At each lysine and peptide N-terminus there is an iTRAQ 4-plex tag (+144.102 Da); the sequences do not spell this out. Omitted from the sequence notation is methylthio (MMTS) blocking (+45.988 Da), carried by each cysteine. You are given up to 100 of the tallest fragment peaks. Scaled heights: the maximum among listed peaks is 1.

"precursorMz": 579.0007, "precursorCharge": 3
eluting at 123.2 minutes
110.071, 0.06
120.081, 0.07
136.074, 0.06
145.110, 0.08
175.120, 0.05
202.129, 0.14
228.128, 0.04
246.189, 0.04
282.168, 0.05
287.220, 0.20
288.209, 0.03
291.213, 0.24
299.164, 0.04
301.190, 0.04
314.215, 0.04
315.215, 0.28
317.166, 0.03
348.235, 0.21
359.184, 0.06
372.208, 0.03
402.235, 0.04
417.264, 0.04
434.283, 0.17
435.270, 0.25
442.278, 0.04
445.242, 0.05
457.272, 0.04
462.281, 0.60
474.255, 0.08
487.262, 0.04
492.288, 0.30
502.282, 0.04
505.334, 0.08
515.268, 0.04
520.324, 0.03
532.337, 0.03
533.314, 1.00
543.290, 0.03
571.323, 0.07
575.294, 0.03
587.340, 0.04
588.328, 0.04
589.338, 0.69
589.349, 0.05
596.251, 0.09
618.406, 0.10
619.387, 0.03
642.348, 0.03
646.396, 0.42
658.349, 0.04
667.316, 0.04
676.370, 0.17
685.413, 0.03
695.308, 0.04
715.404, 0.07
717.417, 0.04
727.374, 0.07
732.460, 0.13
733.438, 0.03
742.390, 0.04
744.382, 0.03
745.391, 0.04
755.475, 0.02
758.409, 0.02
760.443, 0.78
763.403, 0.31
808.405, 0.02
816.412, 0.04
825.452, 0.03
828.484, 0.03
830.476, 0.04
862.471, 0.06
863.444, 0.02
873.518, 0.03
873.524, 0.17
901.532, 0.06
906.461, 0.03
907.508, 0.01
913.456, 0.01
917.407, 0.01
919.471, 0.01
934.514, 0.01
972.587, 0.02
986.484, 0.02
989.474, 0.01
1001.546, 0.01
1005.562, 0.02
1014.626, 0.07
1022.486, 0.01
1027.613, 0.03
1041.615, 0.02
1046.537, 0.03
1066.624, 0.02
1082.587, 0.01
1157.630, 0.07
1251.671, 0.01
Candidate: GIFALNLVSSPGSGK (very high, 99%)
Theoretical neutral mass: 1733.9920 Da
Explained intensity: 70%
Bonds covered: 14 of 14
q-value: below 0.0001
From protein: Hydrogenase maturation factor HypB (hypB, A0A2W1K1I4)
Protein positions: 74-88
Measured neutral mass: 1733.980 Da
Ions assigned:
- Imm-F, 120.081
- intact tag, 145.110
- b1, 202.129
- a2, 287.220
- y1, 291.213
- b2, 315.215
- y2, 348.235
- a3, 434.283
- y3, 435.270
- b3, 462.281
- y4, 492.288
- b4, 533.314
- y5-18, 571.323
- y5, 589.338
- a5, 618.406
- b5, 646.396
- y6-18, 658.349
- y6, 676.370
- y7-18, 745.391
- b6, 760.443
- y7, 763.403
- y8, 862.471
- b7, 873.524
- b8, 972.587
- b9-18, 1041.615

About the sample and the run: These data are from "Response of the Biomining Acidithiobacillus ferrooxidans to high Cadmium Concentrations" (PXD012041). The sample was sourced from Acidithiobacillus ferrooxidans ATCC 53993. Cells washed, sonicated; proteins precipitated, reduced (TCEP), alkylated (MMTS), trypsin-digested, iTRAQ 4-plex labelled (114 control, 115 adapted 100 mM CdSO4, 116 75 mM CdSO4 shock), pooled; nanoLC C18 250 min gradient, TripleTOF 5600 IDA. The sample: strain: ATCC 53993; material: cells; itraq mix: control (114), adapted to 100 mM CdSO4 (115), 60 min shock in 75 mM CdSO4 (116). The protease used was trypsin. Acquired on TripleTOF 5600.